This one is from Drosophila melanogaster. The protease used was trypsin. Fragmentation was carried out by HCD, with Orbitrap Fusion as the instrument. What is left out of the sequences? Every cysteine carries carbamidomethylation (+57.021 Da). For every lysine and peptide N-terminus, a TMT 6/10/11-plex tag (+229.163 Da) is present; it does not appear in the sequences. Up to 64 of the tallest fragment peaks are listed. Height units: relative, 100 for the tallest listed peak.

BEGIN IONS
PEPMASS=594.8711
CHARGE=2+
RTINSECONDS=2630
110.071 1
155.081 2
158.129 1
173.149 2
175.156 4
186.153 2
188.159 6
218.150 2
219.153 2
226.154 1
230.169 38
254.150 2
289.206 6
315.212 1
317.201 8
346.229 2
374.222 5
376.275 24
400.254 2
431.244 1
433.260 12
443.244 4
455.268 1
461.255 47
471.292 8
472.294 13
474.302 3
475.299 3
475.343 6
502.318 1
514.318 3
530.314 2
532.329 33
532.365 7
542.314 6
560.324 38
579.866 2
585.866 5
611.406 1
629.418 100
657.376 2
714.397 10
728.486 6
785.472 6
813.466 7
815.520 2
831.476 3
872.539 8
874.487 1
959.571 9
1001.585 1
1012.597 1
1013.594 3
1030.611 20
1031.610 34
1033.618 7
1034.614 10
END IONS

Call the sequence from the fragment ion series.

Precursor at m/z 594.8711 and 2+, hence neutral mass 1187.728 Da.

Start at 19.018 (water plus a proton) and follow the y series from the C-terminus:
y1 376.275: +357.257 = K(+229.16)
y2 475.343: +99.068 = V
y3 532.365: +57.022 = G
y4 629.418: +97.053 = P
y5 728.486: +99.068 = V
y6 815.520: +87.034 = S
y7 872.539: +57.019 = G
From the final y ion to the full peptide (MH+): 316.20 = S with the terminal +229.16

b series, read from the N-terminus, beginning at a proton (1.007):
b1 317.201: +316.194 = S with the terminal +229.16
b2 374.222: +57.021 = G
b3 461.255: +87.033 = S
b4 560.324: +99.069 = V
b5 657.376: +97.052 = P
b6 714.397: +57.021 = G
b7 813.466: +99.069 = V
MH+ minus water minus the last b ion: 357.26 = K(+229.16)

Calculated mass 1187.728 Da; matched peptide SGSVPGVK.

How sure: 99%
Assignments:
PG internal 155.08
cleaved tag 230.17
VPG internal 254.15
a1 289.21
y4++ 315.21
b1 317.20
a2 346.23
b2 374.22
y1 376.28
a3 433.26
b3-H2O 443.24
b3 461.26
y2 475.34
a4 532.33
y3 532.37
b4-H2O 542.31
b4 560.32
precursor-H2O++ 585.87
y4-H2O 611.41
y4 629.42
b5 657.38
b6 714.40
y5 728.49
a7 785.47
b7 813.47
y6 815.52
y7 872.54